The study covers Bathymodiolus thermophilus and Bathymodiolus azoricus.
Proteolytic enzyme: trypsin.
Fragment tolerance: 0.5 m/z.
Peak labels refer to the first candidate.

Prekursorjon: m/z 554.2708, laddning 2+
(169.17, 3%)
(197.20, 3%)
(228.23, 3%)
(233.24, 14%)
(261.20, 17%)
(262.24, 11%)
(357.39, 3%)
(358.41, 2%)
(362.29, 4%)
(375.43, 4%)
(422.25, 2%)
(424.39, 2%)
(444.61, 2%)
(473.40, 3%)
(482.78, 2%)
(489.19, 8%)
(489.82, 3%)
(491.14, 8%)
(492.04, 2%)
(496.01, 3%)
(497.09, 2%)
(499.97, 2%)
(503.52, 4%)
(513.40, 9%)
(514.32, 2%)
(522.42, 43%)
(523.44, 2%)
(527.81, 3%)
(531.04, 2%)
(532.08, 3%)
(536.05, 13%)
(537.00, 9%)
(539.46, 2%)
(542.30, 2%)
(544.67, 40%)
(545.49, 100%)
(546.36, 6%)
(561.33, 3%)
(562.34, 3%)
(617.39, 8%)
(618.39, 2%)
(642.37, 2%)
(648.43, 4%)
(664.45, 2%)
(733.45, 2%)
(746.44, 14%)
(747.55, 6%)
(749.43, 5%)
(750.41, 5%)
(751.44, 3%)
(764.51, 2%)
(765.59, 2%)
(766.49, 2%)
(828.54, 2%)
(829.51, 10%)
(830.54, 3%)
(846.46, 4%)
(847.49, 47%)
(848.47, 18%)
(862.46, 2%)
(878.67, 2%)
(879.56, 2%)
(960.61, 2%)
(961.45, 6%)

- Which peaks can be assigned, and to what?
  * 233.24 = a2
* 261.20 = b2
* 262.24 = y2
* 362.29 = b3
* 375.43 = y3
* 424.39 = y7^2
* 491.14 = b4
* 492.04 = b4 iso1
* 545.49 = prec-H2O^2
* 617.39 = y5
* 618.39 = y5 iso1
* 746.44 = y6
* 747.55 = y6 iso1
* 829.51 = y7-H2O or b7-NH3
* 846.46 = b7
* 847.49 = y7
* 848.47 = y7 iso1
* 960.61 = y8
* 961.45 = b8

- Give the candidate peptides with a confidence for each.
  M[Oxidation]LTENQIDK
Conf.: confident
Other possibilities: nothing close

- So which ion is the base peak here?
  m/z 545.49 is prec-H2O^2: the whole peptide after loss of water.

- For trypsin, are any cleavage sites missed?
  Missed cleavages: none.

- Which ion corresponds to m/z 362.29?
  m/z 362.29 is labelled b3, which refers to the first 3 residues (MLT), charge 1+.

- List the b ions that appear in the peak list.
  b2, b3, b4, b7 and b8.